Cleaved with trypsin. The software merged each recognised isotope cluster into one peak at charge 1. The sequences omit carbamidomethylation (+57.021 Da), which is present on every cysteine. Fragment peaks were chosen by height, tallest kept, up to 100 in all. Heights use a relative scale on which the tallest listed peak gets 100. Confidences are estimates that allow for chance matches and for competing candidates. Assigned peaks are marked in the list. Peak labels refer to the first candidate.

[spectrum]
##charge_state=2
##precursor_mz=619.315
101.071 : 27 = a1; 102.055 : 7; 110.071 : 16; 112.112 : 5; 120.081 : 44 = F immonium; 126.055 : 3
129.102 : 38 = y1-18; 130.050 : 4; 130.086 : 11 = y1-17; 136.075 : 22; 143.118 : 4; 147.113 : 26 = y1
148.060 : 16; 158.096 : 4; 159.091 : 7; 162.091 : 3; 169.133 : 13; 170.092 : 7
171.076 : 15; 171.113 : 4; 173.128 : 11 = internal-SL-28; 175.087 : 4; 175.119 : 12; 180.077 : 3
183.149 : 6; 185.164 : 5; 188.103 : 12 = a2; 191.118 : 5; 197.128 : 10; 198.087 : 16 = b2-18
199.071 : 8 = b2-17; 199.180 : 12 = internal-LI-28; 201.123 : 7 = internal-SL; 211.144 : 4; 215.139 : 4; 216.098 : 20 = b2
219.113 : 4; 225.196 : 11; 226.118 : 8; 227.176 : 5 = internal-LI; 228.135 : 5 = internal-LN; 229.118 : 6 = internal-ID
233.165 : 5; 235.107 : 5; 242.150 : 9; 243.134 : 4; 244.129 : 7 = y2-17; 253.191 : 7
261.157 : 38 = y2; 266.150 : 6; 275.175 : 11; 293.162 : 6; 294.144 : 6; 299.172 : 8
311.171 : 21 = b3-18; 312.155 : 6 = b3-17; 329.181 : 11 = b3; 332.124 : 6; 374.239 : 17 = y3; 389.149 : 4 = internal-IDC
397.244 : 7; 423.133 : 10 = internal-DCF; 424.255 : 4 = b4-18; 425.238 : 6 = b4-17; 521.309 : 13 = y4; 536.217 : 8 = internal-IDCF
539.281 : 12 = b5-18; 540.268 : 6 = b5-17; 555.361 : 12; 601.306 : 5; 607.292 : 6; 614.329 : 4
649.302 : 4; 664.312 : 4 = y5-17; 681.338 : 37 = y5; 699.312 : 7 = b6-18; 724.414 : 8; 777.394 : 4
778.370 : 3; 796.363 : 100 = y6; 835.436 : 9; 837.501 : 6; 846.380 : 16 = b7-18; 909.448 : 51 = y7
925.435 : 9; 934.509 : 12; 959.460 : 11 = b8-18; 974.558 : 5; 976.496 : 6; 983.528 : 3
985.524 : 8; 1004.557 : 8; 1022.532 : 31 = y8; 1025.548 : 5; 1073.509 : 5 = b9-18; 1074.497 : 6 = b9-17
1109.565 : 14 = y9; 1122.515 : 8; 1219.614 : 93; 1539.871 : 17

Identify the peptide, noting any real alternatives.
QSLIDCFLNK (prob. 0.99)

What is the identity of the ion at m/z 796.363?
You are looking at y6 at m/z 796.363, which corresponds to the last 6 residues (DCFLNK), charge 1+.

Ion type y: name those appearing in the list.
y1, y2, y3, y4, y5, y6, y7, y8 and y9.

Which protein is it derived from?
Uncharacterized protein LOC104230494 isoform X1 (LOC104230494, A0A1U7X565, Nicotiana sylvestris), residues 227 to 236; the same sequence is also encoded elsewhere (other genes: 2).